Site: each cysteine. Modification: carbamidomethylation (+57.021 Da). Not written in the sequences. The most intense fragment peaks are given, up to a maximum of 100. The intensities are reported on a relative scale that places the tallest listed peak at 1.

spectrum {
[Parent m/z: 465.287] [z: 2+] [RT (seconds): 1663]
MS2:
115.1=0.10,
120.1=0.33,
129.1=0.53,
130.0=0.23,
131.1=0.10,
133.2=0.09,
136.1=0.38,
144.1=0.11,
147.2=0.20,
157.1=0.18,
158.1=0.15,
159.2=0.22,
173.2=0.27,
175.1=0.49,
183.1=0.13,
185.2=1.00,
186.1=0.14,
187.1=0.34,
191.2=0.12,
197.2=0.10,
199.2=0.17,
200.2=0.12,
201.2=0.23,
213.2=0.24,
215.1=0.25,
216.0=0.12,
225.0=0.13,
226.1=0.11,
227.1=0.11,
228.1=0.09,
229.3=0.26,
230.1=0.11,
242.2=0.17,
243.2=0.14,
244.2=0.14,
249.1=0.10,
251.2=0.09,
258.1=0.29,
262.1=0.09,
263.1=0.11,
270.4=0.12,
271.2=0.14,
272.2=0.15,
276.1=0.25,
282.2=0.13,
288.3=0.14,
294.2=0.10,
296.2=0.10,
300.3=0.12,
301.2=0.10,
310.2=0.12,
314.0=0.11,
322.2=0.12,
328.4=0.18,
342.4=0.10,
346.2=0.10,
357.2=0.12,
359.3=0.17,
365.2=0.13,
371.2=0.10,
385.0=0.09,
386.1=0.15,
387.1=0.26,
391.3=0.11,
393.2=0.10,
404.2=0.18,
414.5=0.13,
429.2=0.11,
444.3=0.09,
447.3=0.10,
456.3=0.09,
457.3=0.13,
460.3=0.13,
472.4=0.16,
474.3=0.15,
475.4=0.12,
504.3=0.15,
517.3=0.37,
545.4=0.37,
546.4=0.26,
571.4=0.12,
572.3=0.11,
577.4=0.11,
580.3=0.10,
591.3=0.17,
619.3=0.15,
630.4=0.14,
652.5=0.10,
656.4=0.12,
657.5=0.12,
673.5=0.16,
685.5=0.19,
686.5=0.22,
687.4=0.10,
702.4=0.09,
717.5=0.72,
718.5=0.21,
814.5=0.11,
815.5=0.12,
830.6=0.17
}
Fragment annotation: 185.2 is a2, 717.5 is y6, 129.1 is y1-H2O, 517.3 is y4, 258.1 is y2-H2O, 276.1 is y2, 213.2 is b2, 718.5 is y6 M+1, 147.2 is y1, 404.2 is y3, 830.6 is y7, 272.2 is a3, 630.4 is y5, 282.2 is b3-H2O, 300.3 is b3, 456.3 is prec-H2O^2+
ID: VLSILQEK - 99%
Mods: none | Theoretical neutral mass: 928.5593 Da | Explained intensity: 27% | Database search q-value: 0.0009 | Precursor neutral mass: 928.559 Da | Order not fixed by the main ion series: none

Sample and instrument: Organism of origin: Buchnera aphidicola str. APS (Acyrthosiphon pisum). The digest was prepared with trypsin. Tandem mass spectra were obtained on Orbitrap Fusion. Fragment m/z values are accurate only to about 0.5.